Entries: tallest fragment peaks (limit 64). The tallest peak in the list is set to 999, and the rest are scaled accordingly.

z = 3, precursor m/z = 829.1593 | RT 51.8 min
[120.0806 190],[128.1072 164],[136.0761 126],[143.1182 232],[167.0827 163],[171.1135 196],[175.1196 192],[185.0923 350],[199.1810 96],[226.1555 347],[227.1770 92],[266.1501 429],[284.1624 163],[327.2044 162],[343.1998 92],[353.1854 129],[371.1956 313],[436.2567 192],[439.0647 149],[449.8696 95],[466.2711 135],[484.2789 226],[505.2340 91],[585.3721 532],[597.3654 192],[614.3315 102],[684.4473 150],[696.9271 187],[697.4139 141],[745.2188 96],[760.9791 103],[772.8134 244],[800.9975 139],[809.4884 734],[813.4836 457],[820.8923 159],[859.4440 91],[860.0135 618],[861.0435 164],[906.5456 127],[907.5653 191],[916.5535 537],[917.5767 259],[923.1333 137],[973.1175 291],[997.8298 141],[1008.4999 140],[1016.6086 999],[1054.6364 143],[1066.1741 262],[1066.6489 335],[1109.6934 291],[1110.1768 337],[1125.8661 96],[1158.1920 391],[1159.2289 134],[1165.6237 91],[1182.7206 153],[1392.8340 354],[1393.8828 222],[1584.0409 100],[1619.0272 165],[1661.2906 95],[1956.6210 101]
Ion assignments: y18++ (1016.6086) | y14++ (809.4884) | y15++ (860.0135) | y16++ (916.5535) | y5+ (585.3721) | y7+ (813.4836) | PSV-H2O internal (266.1501) | y21++ (1158.1920) | y12+ (1392.8340) | PS internal (185.0923) | PK internal (226.1555) | QLE internal (371.1956) | a2+ (143.1182) | PSVSL internal (484.2789) | b2+ (171.1135) | PSVSLL internal (597.3654) | b5-H2O+ (436.2567) | y1+ (175.1196) | y16-H2O++ (907.5653) | y12++ (696.9271) | PS-H2O internal (167.0827) | PSV internal (284.1624) | TPK internal (327.2044) | y6+ (684.4473) | y9+ (1054.6364) | QLE-H2O internal (353.1854) | LL-CO internal (199.1810) | LL internal (227.1770)
Top candidate: VAPSVSLLTPKPLQQLEVPLISR
Chance of being right: 0.99
Molecular formula: C114H197N29O32 | Theoretical neutral mass: 2484.4679 Da | Share of listed intensity explained: 60% | Bond coverage: 11 of 22 | Protein match: Prostasin (PRSS8, Q16651) | Position in protein: 176-198 | Neutral mass: 2484.456 Da

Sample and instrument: In terms of species, the sample is from Homo sapiens. How were the ions fragmented? By HCD.